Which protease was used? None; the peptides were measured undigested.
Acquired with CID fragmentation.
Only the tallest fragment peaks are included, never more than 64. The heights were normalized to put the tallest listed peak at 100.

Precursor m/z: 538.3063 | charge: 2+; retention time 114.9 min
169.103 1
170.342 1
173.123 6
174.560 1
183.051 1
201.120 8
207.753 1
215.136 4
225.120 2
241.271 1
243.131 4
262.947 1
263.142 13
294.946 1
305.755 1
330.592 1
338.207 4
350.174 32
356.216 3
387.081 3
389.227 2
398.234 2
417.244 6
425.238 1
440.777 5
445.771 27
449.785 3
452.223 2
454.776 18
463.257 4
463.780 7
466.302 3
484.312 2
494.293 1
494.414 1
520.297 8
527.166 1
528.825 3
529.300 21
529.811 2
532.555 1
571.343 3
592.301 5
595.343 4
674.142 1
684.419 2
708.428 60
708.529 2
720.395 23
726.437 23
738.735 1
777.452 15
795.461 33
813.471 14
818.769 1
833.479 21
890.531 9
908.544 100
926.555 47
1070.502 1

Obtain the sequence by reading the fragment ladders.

Charge 2+ and m/z 538.3063 put the neutral mass of the precursor at 1074.598 Da.

In the y series, reading runs from the C-terminus and begins at water plus a proton (19.018):
y2 263.142: +244.124 = a gap, perhaps F + P, or L/I + M
y3 350.174: +87.032 = S
y4 463.257: +113.083 = L/I
y5 592.301: +129.044 = E
y6 720.395: +128.094 = K
y7 833.479: +113.084 = L/I
Between the last y ion and the whole peptide (MH+): 242.13 = a gap, perhaps E + L/I, or K + N

Beginning at a proton (1.007), read the b ions from the N-terminus:
b2 243.131: +242.124 = a gap, perhaps E + L/I, or K + N
b3 356.216: +113.085 = L/I
b4 484.312: +128.096 = K
b6 726.437: +242.125 = a gap, perhaps E + L/I, or K + N
b7 813.471: +87.034 = S
b8 926.555: +113.084 = L/I
From the final b ion to the whole peptide (MH+ minus water): 131.04 = M

Putting the steps together: [242.124 Da]LKELSLM. This is not a full sequence. L = Leu or Ile.

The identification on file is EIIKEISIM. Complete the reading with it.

242.124 = EI (calculated 242.127)
Whole peptide: calculated 1074.599 Da, measured 1074.598.

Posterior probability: 99%
Peaks accounted for: 263.142 y2, 350.174 y3, 463.257 y4, 592.301 y5, 720.395 y6, 833.479 y7, 417.244 y7++, 243.131 b2, 356.216 b3, 484.312 b4, 726.437 b6, 813.471 b7, 926.555 b8, 463.780 b8++, 225.120 b2-H2O, 338.207 b3-H2O, 466.302 b4-H2O, 595.343 b5-H2O, 708.428 b6-H2O, 795.461 b7-H2O, 398.234 b7-H2O++, 908.544 b8-H2O, 454.776 b8-H2O++, 215.136 a2, 529.300 p-H2O++